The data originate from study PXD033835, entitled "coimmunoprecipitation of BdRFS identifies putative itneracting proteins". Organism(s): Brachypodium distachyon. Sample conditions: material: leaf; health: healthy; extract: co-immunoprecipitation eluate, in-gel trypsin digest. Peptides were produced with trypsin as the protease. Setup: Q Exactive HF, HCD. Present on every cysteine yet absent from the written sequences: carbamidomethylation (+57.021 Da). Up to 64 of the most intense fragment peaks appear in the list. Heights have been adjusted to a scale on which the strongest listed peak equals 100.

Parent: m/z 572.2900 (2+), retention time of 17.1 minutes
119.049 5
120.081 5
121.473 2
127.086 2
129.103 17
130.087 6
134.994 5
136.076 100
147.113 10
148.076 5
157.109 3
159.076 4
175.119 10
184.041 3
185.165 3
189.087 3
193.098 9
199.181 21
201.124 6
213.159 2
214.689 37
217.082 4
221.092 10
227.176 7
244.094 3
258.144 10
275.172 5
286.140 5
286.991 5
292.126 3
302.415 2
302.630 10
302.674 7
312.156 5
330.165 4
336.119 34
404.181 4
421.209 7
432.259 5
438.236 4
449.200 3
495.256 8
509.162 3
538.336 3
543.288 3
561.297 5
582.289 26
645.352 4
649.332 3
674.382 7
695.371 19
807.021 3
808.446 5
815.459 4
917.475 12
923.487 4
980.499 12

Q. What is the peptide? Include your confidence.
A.
- YGDLLSGYQK [99%]

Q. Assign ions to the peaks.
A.
  147.11 y1
  275.17 y2
  438.24 y3
  495.26 y4
  582.29 y5
  695.37 y6
  923.49 y8
  980.50 y9
  221.09 b2
  336.12 b3
  449.20 b4
  129.10 y1-H2O
  130.09 y1-NH3
  258.14 y2-NH3
  421.21 y3-NH3
  193.10 a2
  199.18 internal LL-CO
  201.12 internal LS
  227.18 internal LL
  286.14 internal GDL
  136.08 imm Y

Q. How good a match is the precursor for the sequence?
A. By calculation the m/z is 572.2877, which means an error of +4.1 ppm.

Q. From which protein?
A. Cell division cycle 5-like protein (LOC100830760, I1IIB3), residues 788 to 797.